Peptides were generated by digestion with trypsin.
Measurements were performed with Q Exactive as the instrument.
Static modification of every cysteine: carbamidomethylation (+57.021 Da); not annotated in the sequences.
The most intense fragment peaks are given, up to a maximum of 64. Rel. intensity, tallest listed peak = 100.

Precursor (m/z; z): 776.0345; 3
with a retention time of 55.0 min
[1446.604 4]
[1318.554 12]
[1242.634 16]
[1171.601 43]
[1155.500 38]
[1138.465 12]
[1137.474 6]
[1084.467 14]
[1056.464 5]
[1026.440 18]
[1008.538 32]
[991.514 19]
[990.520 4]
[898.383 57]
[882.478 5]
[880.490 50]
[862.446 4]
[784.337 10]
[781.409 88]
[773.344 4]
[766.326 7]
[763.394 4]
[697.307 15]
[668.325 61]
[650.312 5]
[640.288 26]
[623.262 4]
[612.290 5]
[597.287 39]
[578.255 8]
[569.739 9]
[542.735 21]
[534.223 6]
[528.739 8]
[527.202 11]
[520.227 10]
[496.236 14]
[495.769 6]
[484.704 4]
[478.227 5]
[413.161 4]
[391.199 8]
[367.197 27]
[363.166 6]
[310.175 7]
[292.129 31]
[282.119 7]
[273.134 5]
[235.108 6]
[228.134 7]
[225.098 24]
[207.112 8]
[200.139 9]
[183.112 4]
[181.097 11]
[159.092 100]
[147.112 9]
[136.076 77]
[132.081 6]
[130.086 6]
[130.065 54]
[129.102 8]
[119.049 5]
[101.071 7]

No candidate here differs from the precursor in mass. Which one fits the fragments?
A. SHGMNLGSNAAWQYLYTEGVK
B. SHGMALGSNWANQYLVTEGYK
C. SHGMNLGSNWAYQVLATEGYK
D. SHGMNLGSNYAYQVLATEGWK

SHGMNLGSNWAYQVLATEGYK, choice C.

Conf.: firm
Assigned peaks: 159.092 -> imm. W, 781.409 -> y7, 136.076 -> imm. Y, 668.325 -> y6, 898.383 -> b9, 1171.601 -> y10, 597.287 -> y5, 1155.500 -> b11, 1008.538 -> y9, 292.129 -> int YQ, 367.197 -> y3, 640.288 -> b6, 225.098 -> b2, 542.735 -> b10^2, 991.514 -> y9-NH3, 1242.634 -> y11, 697.307 -> b7, 496.236 -> y4, 1084.467 -> b10, 1138.465 -> b11-NH3, 1318.554 -> b12, 527.202 -> b5, 784.337 -> b8, 200.139 -> int NL-CO, 147.112 -> y1, 569.739 -> b11-NH3^2, 391.199 -> int YQV, 207.112 -> int AY-CO, 129.102 -> y1-H2O, 578.255 -> b11^2, 101.071 -> imm. Q, 766.326 -> b8-H2O, 310.175 -> y2, 282.119 -> b3, 228.134 -> int NL, 495.769 -> y9-H2O^2, 1137.474 -> b11-H2O, 363.166 -> int AYQ, 130.086 -> y1-NH3, 534.223 -> b10-NH3^2, 235.108 -> int AY, 612.290 -> a6, 650.312 -> y6-H2O, 1056.464 -> a10, 478.227 -> y4-H2O, 763.394 -> y7-H2O, 413.161 -> b4, 623.262 -> b6-NH3, 773.344 -> b14^2, 1446.604 -> b13, 990.520 -> y9-H2O